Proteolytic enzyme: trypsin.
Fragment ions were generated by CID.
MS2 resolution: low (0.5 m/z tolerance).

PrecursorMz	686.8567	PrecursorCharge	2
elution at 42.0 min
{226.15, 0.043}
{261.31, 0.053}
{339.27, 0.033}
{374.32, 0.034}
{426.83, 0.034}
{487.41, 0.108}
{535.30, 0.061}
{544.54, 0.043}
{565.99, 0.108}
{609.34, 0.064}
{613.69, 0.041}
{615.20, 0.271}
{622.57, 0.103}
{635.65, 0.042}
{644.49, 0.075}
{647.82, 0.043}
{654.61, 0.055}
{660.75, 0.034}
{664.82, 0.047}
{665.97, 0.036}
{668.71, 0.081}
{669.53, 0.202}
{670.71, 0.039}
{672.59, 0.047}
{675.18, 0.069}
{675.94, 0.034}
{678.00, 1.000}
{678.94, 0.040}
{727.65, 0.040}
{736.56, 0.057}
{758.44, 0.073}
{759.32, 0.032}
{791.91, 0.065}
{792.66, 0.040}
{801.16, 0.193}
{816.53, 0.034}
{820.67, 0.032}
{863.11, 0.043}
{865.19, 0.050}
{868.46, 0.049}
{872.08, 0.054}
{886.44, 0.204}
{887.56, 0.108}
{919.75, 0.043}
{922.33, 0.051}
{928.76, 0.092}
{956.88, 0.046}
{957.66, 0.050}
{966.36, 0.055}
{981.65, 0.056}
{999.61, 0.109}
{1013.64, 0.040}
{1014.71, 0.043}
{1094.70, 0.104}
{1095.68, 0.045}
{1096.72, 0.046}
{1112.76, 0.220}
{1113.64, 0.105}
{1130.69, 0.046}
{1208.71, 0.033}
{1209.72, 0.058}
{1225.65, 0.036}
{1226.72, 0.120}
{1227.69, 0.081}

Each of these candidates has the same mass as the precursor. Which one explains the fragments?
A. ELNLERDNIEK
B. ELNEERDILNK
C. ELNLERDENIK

B

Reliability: very high, 99%
Peak labels:
- 261.31: y2
- 339.27: b3-18
- 374.32: y3
- 487.41: y4
- 565.99: y9^2
- 615.20: b5
- 622.57: y10^2
- 678.00: precursor-18^2
- 758.44: y6
- 759.32: y6 isotope
- 868.46: b7-18
- 886.44: b7
- 981.65: b8-18
- 999.61: b8
- 1094.70: b9-18
- 1112.76: b9
- 1113.64: b9 isotope
- 1130.69: y9
- 1208.71: b10-18
- 1209.72: b10-17
- 1225.65: y10-18
- 1226.72: b10
- 1227.69: b10 isotope